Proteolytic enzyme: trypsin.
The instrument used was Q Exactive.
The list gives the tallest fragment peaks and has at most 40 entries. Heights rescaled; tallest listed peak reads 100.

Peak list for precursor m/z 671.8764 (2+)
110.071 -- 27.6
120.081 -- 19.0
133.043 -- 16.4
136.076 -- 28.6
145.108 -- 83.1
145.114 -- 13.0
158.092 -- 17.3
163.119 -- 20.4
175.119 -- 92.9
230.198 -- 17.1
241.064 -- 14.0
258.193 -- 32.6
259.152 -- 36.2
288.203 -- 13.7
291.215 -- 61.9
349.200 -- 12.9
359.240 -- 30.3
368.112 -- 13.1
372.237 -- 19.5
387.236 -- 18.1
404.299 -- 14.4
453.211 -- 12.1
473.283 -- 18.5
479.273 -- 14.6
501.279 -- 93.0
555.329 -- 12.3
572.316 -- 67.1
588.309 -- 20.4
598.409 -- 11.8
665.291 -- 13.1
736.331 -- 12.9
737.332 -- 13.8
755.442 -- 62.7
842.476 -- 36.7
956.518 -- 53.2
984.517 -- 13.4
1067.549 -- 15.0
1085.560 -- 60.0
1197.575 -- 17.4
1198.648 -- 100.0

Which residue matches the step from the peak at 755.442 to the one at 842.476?
The interval measures 87.034 and matches serine (S), residue mass 87.032.

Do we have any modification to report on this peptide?
Yes, report an iTRAQ 4-plex tag on the N-terminus.

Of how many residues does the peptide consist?
Its length is 11 residues.

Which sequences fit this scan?
(itraq4)-LENSPLGEALR
Estimated confidence: 0.99

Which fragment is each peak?
145.11 = cleaved tag | 158.09 = y1-NH3 | 175.12 = y1 | 230.20 = a1 | 258.19 = b1 | 288.20 = y2 | 359.24 = y3 | 387.24 = b2 | 473.28 = a3 | 501.28 = b3 | 588.31 = b4 | 755.44 = y7 | 842.48 = y8 | 956.52 = y9 | 984.52 = b8 | 1067.55 = y10-H2O | 1085.56 = y10

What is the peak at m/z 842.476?
m/z 842.476 is identified as y8, representing the last 8 residues (SPLGEALR), charge 1+.